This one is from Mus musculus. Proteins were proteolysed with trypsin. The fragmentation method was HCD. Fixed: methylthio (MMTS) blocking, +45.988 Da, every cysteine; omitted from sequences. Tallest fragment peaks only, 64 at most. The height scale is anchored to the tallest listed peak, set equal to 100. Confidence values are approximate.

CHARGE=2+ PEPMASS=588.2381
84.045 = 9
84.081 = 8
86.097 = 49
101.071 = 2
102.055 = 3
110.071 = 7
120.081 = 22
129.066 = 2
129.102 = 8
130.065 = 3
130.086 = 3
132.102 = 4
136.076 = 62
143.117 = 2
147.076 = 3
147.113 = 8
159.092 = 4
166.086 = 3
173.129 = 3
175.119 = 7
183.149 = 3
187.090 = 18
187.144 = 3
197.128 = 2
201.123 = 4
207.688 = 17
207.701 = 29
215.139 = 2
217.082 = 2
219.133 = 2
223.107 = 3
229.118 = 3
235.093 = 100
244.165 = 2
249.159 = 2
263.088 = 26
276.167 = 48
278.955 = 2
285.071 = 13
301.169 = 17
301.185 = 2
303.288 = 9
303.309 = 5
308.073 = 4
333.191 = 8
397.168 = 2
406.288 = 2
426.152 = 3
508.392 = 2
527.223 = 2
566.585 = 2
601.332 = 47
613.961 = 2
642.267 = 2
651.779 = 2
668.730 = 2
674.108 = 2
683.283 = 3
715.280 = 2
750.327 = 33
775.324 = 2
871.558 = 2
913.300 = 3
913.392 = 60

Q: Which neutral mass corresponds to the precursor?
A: That works out to 1174.462 Da: (m/z − 1.00728) × 2.

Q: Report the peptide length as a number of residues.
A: Length: 9 residues.

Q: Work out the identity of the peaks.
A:
ion	m/z
immonium L/I	86.10
immonium Y	136.08
y1	175.12
int. ID-CO	201.12
int. DT	217.08
int. ID	229.12
a2	235.09
b2	263.09
y2	276.17
y5++	301.17
b3	426.15
y5	601.33
y6	750.33
y7	913.39

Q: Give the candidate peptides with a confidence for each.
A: CIYCPIDTR - fairly high

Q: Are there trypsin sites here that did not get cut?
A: Missed sites: 0.

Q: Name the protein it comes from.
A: Integrator complex subunit 9 (Ints9, Q8K114), residues 443 to 451.